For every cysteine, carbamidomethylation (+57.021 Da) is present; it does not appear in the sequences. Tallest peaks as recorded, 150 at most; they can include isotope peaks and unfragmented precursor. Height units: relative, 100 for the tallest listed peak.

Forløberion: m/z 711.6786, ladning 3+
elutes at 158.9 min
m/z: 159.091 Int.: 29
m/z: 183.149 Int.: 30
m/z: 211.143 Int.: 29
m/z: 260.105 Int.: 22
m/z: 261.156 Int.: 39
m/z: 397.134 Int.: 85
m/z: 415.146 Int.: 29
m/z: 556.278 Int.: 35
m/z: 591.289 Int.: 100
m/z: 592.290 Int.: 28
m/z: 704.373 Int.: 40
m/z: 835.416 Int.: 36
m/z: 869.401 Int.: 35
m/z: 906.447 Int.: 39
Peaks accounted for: 159.09 -> Imm-W, 183.15 -> int IP-28, 211.14 -> int IP, 260.11 -> int MQ, 261.16 -> y2, 397.13 -> b4-18, 415.15 -> b4, 591.29 -> y5, 592.29 -> y5 13C, 704.37 -> y6, 835.42 -> y7, 869.40 -> b8, 906.45 -> y8
Proposed peptides:
#1 DPDSIPLMVMQAMLGSWNK, probability 90%
Calculated monoisotopic mass: 2132.0105 Da
Precursor error: +1.6 ppm
Backbone bonds with an ion: 7 of 18
Order taken from the database: D1-S4, I5-M8, V9-Q11, G15-W17, N18-K19

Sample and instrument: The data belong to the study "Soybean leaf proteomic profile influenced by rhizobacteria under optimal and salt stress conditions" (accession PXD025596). The sample derives from Glycine max. Recorded for this sample: material: leaf; setting: growth chamber, vermiculite; time: 28 days after planting. The proteins underwent trypsin digestion. Analysis was carried out on Q Exactive HF.